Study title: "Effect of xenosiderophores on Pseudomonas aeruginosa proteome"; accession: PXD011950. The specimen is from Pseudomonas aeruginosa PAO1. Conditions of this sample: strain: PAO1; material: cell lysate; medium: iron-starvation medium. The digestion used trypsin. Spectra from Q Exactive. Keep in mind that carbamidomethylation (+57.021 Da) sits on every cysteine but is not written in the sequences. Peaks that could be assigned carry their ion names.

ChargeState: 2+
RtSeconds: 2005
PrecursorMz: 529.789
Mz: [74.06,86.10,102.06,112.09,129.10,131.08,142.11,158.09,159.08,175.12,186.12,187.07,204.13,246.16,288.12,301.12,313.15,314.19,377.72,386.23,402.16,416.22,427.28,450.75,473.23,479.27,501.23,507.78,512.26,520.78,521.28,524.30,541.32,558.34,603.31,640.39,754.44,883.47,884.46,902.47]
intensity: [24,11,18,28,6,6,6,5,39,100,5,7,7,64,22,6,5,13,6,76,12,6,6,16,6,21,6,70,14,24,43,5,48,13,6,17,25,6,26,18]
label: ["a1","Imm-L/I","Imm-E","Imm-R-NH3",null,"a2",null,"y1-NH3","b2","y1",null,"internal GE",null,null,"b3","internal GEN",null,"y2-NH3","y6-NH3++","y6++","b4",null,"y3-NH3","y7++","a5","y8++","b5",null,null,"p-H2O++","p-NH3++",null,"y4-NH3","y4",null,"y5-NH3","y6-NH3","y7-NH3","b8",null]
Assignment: TGENVNIRR
Estimated probability: 0.99
Mods: none | Matched intensity: 75% | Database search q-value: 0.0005 | Protein: Elongation factor Ts (tsf, O82851) | Location: 128-136 | Precursor neutral mass: 1057.563 Da